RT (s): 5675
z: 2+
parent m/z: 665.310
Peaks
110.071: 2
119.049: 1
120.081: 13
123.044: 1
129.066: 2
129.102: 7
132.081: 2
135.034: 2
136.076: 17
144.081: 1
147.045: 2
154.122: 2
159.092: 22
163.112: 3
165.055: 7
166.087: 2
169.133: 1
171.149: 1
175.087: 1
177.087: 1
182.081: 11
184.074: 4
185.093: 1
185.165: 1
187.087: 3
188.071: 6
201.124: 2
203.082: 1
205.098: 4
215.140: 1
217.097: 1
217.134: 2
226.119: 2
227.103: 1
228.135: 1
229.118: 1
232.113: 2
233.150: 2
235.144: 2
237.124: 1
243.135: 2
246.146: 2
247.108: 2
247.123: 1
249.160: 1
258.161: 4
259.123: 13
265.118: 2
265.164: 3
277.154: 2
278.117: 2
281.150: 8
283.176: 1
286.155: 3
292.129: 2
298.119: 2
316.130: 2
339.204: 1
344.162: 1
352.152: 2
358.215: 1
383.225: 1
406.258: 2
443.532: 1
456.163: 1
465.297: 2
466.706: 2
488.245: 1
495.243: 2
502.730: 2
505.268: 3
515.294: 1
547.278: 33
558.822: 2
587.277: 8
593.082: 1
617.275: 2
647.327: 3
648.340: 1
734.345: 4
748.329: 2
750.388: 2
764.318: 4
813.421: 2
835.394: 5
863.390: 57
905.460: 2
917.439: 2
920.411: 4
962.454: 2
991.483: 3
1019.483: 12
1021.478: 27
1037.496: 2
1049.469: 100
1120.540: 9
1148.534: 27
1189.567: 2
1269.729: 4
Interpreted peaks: 120.081: imm. F | 136.076: imm. Y | 159.092: imm. W | 182.081: y1 | 258.161: int WV-CO | 281.150: y2 | 286.155: int WV | 298.119: int EW-H2O | 316.130: int EW | 587.277: b5 | 734.345: b6 | 835.394: a7 | 863.390: b7 | 1021.478: a8 | 1049.469: b8 | 1120.540: a9 | 1148.534: b9
Rank 1: VSREDFEWVY
Certainty: 0.98
Could also be: none found
Modifications: none
Chemical formula: C62H84N14O19
Calculated mass: 1328.6037 Da
Backbone bonds with an ion: 5 of 9
From protein: Sphingolipid delta(4)-desaturase DES1 (DEGS1, O15121)
Location: 5-14
Protein's organism: Homo sapiens

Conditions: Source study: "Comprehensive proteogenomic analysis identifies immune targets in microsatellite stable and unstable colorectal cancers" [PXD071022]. The sample under study is from Homo sapiens. The peptides were measured without protease digestion. Which instrument? Orbitrap Ascend.